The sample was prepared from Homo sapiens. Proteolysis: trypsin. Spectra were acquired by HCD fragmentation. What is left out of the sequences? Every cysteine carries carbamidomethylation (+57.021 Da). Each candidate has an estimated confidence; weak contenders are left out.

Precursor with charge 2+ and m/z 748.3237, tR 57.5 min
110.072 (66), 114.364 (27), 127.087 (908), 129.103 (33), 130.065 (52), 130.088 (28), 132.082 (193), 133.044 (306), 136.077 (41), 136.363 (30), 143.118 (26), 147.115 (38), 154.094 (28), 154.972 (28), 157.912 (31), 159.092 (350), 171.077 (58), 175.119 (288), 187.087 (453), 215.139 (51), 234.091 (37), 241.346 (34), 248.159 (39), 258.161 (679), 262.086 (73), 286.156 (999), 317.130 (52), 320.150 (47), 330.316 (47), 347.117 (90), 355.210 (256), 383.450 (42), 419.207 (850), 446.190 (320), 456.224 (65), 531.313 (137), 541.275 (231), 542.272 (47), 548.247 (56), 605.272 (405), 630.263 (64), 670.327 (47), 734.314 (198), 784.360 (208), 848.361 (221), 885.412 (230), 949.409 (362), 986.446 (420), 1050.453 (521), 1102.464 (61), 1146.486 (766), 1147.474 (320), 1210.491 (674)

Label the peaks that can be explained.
{"133.04": "imm(C(cam))", "159.09": "imm(W)", "175.12": "y1", "234.09": "int. CT-CO", "258.16": "a2", "262.09": "int. CT", "286.16": "b2", "347.12": "int. WC", "355.21": "y3-CH4SO", "419.21": "y3", "446.19": "b3", "541.28": "y5-CH4SO", "548.25": "y4", "605.27": "y5", "734.31": "y6", "784.36": "y7-CH4SO", "848.36": "y7", "885.41": "y8-CH4SO", "949.41": "y8", "1050.45": "y9", "1146.49": "y10-CH4SO", "1210.49": "y10"}

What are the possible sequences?
  VWCTTNEGEPM(+15.99)R, very strong, 99%

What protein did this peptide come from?
E3 ubiquitin-protein ligase UBR4 (UBR4, Q5T4S7), residues 4428 to 4439.

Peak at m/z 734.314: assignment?
Ion y6 is the peak at m/z 734.314: the last 6 residues (EGEPMR), charge 1+.

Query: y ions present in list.
y1, y3, y4, y5, y6, y7, y8, y9 and y10.

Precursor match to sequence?
By calculation the m/z is 748.3189, which means an error of +6.5 ppm.